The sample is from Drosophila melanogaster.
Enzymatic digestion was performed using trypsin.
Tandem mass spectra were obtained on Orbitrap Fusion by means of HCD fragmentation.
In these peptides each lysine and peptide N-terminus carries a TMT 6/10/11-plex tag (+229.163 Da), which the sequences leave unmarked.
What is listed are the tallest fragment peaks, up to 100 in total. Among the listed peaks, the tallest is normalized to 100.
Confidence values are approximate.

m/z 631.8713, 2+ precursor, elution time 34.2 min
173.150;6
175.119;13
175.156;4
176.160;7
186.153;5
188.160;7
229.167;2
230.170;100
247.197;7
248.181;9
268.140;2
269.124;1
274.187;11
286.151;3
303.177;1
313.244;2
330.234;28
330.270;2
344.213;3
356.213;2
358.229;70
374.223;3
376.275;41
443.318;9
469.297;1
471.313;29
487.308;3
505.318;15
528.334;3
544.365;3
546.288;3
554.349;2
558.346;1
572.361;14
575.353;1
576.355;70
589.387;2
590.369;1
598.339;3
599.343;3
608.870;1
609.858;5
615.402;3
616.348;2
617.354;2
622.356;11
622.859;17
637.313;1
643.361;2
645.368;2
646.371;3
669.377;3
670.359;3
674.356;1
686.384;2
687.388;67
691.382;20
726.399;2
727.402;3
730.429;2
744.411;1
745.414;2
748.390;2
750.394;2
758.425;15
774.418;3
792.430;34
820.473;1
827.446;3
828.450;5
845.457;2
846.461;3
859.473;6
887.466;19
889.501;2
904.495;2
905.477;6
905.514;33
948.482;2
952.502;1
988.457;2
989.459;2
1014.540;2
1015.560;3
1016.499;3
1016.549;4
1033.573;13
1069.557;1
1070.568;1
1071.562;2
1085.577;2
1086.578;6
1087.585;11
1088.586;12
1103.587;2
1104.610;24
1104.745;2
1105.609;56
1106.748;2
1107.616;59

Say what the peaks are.
ion	m/z
y1	376.275
y2	505.318
y3	576.355
y4	691.382
y5	792.430
y6	905.514
b1	358.229
b2	471.313
b3	572.361
b4	687.388
b5	758.425
b6	887.466
y2-H2O	487.308
y3-H2O	558.346
y4-NH3	674.356
y5-H2O	774.418
b3-H2O	554.349
b4-H2O	669.377
b4-NH3	670.359
a1	330.234
a2	443.318
a3	544.365
a5	730.429
a6	859.473
tag ion	230.170

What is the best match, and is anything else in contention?
QLTDAEK (confidence 0.99)

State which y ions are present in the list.
y1, y2, y3, y4, y5 and y6.

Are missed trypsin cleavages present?
No missed cleavages.

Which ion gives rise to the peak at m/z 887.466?
m/z 887.466 is due to b6, that is, the first 6 residues (QLTDAE), charge 1+.

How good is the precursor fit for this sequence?
Theoretical m/z = 631.8715, thus error = -0.2 ppm.